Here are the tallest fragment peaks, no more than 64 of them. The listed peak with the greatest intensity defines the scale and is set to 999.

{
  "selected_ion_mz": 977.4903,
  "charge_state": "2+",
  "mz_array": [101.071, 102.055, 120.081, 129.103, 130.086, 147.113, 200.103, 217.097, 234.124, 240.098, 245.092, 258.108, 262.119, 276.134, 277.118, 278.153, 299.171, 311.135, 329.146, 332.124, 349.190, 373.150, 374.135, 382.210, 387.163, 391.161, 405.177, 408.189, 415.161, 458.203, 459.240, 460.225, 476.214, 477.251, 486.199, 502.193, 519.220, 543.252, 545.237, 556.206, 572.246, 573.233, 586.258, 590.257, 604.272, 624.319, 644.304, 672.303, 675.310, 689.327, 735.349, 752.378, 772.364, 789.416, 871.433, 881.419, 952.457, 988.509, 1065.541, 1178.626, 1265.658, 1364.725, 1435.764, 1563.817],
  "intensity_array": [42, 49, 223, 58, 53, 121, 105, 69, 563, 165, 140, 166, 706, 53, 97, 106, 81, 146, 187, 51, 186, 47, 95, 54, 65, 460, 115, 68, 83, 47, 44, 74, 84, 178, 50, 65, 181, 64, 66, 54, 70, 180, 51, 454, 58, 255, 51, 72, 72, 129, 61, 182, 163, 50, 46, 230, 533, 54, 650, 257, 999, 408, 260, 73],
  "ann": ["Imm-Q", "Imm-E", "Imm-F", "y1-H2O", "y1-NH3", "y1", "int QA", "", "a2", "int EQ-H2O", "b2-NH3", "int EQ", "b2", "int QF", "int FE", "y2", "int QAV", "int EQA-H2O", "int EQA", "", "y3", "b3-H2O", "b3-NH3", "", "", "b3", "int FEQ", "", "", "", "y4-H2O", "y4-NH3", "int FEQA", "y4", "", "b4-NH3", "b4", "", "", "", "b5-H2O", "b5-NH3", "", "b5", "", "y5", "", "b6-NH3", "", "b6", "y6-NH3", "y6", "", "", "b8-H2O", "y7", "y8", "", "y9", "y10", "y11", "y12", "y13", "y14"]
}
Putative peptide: NFEQAVSIIAEQFQAMK [99%]
Modifications: none; Molecular formula: C87H136N22O27S; Intensity explained: 89%; Backbone bonds with an ion: 15 of 16; Protein's organism: Bacillus subtilis; Observed mass: 1952.966 Da; Order not fixed by the main ion series: N1-F2

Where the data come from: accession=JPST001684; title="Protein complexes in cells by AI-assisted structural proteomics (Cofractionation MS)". Species of origin: Bacillus subtilis subsp. subtilis str. 168. Sample details: strain: 168. Digestion was done with trypsin. Data were collected on Q Exactive.